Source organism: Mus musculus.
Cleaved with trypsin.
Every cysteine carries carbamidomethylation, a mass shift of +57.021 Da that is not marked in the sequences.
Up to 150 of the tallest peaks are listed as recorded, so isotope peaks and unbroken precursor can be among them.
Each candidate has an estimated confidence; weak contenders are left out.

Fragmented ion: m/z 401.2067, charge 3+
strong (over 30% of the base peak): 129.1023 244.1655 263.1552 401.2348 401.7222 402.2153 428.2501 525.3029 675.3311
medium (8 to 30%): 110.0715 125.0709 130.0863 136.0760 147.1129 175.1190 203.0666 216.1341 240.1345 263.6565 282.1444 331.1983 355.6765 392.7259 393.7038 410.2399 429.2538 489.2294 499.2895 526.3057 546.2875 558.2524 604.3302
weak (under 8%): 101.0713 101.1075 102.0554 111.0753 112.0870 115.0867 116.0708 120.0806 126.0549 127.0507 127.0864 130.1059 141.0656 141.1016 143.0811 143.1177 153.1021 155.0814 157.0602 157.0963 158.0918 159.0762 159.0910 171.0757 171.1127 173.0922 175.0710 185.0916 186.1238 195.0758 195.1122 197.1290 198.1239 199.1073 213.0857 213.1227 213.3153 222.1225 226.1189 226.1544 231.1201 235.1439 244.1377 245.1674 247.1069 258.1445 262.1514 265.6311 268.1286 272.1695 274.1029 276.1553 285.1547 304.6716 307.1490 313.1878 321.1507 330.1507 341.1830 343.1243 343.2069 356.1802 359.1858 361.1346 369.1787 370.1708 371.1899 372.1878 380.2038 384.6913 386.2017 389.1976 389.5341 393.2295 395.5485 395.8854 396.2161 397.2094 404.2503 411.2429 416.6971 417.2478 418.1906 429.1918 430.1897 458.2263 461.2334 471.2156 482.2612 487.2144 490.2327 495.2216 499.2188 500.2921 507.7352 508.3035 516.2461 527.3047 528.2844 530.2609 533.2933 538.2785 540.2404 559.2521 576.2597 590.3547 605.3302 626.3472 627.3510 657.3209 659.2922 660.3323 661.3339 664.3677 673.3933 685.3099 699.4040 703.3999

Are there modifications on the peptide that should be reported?
No, there is none to report.

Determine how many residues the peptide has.
It has 12 residues.

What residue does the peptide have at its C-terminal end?
Lysine (K)

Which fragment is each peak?
- 147.11: y1 +K
- 244.17: y2 +P
- 331.20: y3 +S
- 428.25: y4 +P
- 525.30: y5 +P
- 263.16: y5(2+)
- 626.35: y6 +T
- 216.13: b2 +SK
- 418.19: b4 +SD
- 489.23: b5 +A
- 576.26: b6 +S
- 129.10: y1-H2O
- 130.09: y1-NH3
- 226.15: y2-H2O
- 313.19: y3-H2O
- 157.10: y3-H2O(2+)
- 410.24: y4-H2O
- 304.67: y6-H2O(2+)
- 198.12: b2-H2O
- 199.11: b2-NH3
- 285.15: b3-H2O
- 143.08: b3-H2O(2+)
- 471.22: b5-H2O
- 558.25: b6-H2O
- 330.15: b7-H2O(2+)
- 461.23: a5
- 274.10: internal SDA
- 282.14: internal PPS
- 361.13: internal SDAS
- 101.11: immonium K
- 130.11: y1-H2O M+1
- 245.17: y2 M+1
- 263.66: y5(2+) M+1
- 411.24: y4-H2O M+1
- 429.25: y4 M+1
- 490.23: b5 M+1
- 526.31: y5 M+1
- 527.30: y5 M+2
- 559.25: b6-H2O M+1
- 627.35: y6 M+1

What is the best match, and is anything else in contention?
#1 SKSDASTPPSPK, secure
Probable co-eluting peptide: KQEIVAEKEK (3+), giving y2 276.16, b3 386.20, y3 404.25, b4 499.29, y4 533.29, y5 604.33, y6 703.40